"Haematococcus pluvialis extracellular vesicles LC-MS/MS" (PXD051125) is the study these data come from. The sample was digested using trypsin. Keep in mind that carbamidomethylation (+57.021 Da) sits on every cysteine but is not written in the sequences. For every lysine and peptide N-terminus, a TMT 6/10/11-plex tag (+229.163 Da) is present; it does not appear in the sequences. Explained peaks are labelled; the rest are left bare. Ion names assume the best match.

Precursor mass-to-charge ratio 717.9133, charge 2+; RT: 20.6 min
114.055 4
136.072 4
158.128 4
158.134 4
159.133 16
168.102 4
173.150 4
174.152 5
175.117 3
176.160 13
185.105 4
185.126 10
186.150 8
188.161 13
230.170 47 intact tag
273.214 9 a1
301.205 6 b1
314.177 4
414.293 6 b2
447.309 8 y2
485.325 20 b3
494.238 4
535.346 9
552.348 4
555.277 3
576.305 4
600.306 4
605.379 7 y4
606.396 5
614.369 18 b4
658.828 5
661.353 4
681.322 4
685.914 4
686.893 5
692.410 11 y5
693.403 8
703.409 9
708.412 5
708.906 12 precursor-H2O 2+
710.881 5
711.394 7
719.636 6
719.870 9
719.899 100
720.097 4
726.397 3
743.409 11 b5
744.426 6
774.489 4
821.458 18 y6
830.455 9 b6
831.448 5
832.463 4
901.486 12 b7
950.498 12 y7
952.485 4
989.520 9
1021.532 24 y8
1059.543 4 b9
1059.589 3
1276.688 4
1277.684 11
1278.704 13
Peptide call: ALAEESASAK, probability 99%
PTMs: only the fixed ones | Formula: C56[13C]8H109N13[15N]2O21 | Monoisotopic mass: 1433.8132 Da | Precursor error: -0.8 ppm | Intensity explained: 39% | Protein: Uncharacterized protein snap34 (HaLaN_29765, A0A6A0AD88) | Observed mass: 1433.812 Da | Residues whose order the peaks leave open: none